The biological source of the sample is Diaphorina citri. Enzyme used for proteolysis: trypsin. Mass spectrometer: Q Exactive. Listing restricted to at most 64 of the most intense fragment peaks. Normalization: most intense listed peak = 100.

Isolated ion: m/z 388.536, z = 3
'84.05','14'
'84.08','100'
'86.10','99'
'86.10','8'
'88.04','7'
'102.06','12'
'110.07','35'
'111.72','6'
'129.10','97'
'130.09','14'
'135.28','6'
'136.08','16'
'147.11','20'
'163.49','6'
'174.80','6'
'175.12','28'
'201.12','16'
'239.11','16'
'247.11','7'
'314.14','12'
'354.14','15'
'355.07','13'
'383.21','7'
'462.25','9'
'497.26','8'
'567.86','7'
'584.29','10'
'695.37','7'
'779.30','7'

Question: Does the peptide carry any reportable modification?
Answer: Modifications to report: none.

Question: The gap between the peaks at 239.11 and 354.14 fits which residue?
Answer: Here the gap is 115.03, a match for aspartate (D) with its residue mass of 115.03.

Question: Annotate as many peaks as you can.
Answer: 86.10 = immonium L/I | 88.04 = immonium D | 110.07 = immonium H | 175.12 = y1 | 239.11 = b2 | 354.14 = b3 | 383.21 = y3 | 497.26 = y4 | 584.29 = y5

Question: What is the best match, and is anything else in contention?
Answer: THDILSNAHR
Estimated probability: 99%

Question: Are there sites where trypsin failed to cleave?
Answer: No missed cleavages.

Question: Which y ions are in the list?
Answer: y1, y3, y4 and y5.

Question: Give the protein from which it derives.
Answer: Plexin domain-containing protein 2 (LOC103518256, A0A3Q0JBV7), residues 119 to 128.

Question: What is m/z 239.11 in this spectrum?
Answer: m/z 239.11 represents b2, namely the first 2 residues (TH), charge 1+.